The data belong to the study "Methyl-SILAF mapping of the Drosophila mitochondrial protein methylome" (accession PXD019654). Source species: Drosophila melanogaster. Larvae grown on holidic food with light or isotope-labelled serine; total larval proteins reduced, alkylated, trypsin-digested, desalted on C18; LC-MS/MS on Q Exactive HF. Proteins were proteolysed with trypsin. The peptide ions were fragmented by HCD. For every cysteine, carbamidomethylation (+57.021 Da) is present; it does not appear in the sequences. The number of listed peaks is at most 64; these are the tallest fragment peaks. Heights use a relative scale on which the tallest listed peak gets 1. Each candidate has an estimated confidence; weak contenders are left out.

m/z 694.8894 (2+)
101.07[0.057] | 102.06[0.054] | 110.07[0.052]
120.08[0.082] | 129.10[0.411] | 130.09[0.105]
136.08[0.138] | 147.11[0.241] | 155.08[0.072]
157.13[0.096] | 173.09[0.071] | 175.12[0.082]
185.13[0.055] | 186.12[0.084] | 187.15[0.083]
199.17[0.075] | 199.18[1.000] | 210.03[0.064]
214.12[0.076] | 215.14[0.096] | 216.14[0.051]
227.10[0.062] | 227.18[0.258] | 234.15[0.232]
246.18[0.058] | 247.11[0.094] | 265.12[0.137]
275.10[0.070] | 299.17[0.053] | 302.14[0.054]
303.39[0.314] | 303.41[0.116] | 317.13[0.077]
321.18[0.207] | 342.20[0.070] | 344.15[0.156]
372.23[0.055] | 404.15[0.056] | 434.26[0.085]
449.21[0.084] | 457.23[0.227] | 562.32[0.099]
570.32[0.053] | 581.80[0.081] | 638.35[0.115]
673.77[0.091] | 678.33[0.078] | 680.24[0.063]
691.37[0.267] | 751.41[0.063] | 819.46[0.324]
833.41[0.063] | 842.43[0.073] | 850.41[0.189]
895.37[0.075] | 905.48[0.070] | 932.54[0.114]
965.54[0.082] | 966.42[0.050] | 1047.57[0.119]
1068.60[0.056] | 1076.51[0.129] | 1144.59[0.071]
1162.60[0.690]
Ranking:
- LIDDLKEQLSSK [confident]
Modified residues: none; Calculated monoisotopic mass: 1387.7559 Da; Error: +6.0 ppm; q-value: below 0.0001; Protein match: RE37995p (mIF2, Q8MS23); Residues whose order the peaks leave open: none
Annotation:
  199.18 a_2
  1162.60 y_10
  129.10 y_1-H2O
  819.46 y_7
  691.37 y_6
  227.18 b_2
  147.11 y_1
  234.15 y_2
  457.23 b_4
  321.18 y_3
  344.15 int IDD
  1047.57 y_9
  638.35 y_11++
  932.54 y_8
  130.09 y_1-NH3
  562.32 y_5
  434.26 y_4
  581.80 y_10++
  1144.59 y_10-H2O
  342.20 b_3
  101.07 immonium Q
  1068.60 b_9
  102.06 immonium E
  570.32 b_5
  216.14 y_2-H2O